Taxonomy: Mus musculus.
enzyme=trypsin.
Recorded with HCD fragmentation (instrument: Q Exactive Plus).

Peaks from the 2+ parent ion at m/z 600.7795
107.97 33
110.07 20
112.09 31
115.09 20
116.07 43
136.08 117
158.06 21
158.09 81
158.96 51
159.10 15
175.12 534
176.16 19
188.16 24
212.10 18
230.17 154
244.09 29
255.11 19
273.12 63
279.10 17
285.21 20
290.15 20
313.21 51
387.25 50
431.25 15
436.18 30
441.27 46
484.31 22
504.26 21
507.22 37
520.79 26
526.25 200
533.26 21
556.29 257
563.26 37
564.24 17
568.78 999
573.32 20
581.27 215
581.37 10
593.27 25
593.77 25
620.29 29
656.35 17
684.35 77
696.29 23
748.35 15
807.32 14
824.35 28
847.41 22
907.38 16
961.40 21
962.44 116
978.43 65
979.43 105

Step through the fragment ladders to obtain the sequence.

Taking the precursor at m/z 600.7795 with its charge of 2+, we get a neutral mass of 1199.544 Da.

Reading the y ions from the C-terminus, with water plus a proton (19.018) as the start:
y1 175.12: +156.10 = R
y2 290.15: +115.03 = D
y4 581.27: +291.12 = tentatively Q + Y, order unknown
y5 696.29: +115.02 = D
y6 824.35: +128.06 = Q
From the final y ion to the full peptide (MH+): 376.20 = M(+15.99) with the terminal +229.16

Here is the b series, read from the N-terminus and starting from a proton (1.007):
b 620.29: +619.28 = a gap, left open
b 748.35: +128.06 = Q
Beyond the last b ion, up to the whole peptide (MH+, less water): 434.19 = a gap, left open

Joining the ladders at b 748.35 and y 290.15: 163.06 = Y

This spectrum was matched to (+229.16)-M(+15.99)QDQYDR, which has a computed mass of 1199.544 Da.

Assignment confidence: 0.99
Interpreted peaks:
568.78  precursor-CH4SO++
175.12  y1
556.29  b3-CH4SO
581.27  y4
230.17  cleaved tag
136.08  immonium Y
962.44  b6-CH4SO
158.09  y1-NH3
684.35  b4-CH4SO
273.12  y2-NH3
441.27  b2-CH4SO
563.26  y4-H2O
112.09  immonium R-NH3
436.18  y3-NH3
620.29  b3
824.35  y6
696.29  y5
847.41  b5-CH4SO
290.15  y2
564.24  y4-NH3
748.35  b4
807.32  y6-NH3